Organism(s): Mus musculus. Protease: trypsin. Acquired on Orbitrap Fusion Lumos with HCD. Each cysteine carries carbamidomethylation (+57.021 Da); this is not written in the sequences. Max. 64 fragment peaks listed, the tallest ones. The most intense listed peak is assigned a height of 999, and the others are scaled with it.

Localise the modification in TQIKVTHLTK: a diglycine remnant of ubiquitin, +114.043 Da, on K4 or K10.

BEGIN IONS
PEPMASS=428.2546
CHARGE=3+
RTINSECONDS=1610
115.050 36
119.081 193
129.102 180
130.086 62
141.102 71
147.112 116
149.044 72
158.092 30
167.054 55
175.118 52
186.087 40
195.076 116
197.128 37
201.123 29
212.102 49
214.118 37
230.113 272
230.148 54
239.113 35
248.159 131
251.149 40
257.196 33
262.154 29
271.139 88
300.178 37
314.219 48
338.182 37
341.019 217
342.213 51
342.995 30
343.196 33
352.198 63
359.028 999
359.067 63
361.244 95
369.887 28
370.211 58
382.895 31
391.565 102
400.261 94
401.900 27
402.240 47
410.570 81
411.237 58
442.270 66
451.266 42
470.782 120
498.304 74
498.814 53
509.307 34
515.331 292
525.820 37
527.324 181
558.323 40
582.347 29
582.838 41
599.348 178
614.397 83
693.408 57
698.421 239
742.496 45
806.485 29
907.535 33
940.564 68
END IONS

On the basis of y(2) at 248.159, y(5) at 599.348 and y(6) at 698.421, the site that fits is K4, not K10. The modified site is K4, giving TQIK[GG]VTHLTK.

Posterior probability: 99%
Peak assignments: y(1) 147.112, y(2) 248.159, y(3) 361.244, y(4) 498.304, y(5) 599.348, y(5)^2 300.178, y(6) 698.421, y(7) 940.564, y(7)^2 470.782, y(8)^2 527.324, b(2) 230.113, b(3) 343.196, y(1)-H2O 129.102, y(1)-NH3 130.086, y(2)-H2O 230.148, y(9)-H2O^2 582.347, y(9)-NH3^2 582.838, b(2)-H2O 212.102, VTH internal 338.182, THL internal 352.198, VTHL internal 451.266